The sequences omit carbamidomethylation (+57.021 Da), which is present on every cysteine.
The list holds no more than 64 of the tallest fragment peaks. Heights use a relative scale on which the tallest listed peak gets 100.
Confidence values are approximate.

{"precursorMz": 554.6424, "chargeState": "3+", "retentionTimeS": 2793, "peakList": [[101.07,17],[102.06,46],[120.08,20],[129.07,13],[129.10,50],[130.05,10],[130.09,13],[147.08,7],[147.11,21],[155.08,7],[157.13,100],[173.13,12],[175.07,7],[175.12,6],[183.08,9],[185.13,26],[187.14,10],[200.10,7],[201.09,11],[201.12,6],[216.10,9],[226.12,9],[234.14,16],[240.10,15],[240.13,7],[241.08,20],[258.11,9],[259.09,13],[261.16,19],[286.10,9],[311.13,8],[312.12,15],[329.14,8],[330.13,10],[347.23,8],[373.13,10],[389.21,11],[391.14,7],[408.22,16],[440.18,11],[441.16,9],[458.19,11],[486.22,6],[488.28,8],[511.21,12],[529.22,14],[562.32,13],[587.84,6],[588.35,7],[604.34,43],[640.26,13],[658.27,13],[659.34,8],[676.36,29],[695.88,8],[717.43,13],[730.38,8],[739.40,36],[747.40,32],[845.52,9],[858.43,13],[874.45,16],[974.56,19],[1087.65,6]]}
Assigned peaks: {"E immonium": 102.06, "F immonium": 120.08, "y1-18": 129.10, "y1-17": 130.09, "y1": 147.11, "a2": 157.13, "b2": 185.13, "y2": 261.16, "int SSES": 391.14, "y3": 408.22, "y10(2+)": 587.84, "y10(2+) isotope": 588.35, "y5": 604.34, "y12(2+)": 695.88, "y6": 717.43, "y13(2+)": 739.40, "y7": 845.52, "y8": 974.56, "y9": 1087.65}
Interpretation: ALSSESIEKLPVFNK
P(correct): 0.99
PTMs: none | Chemical formula: C75H124N18O24 | Precursor error: +1.1 ppm | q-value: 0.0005 | Protein's organism: Homo sapiens | Neutral mass: 1660.905 Da | Order taken from the database: A1-L2, S4-E5, P11-V12
Apparently also in the isolation window: QAEEAEEQANTNLSK, 3+, precursor 554.59. Ions: b2 200.10, y2 234.14, b3 329.14, y3 347.23, b4 458.19, b5 529.22, y5 562.32, b6 658.27, y6 676.36, y7 747.40

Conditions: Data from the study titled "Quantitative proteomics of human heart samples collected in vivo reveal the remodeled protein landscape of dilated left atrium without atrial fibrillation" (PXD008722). The material is from Homo sapiens. Sample conditions: material: right atrium biopsy; clinical group: mitral valve regurgitation; fraction: 4. Peptides were generated by digestion with trypsin. Peptides were fragmented with HCD and the spectra were recorded on Q Exactive.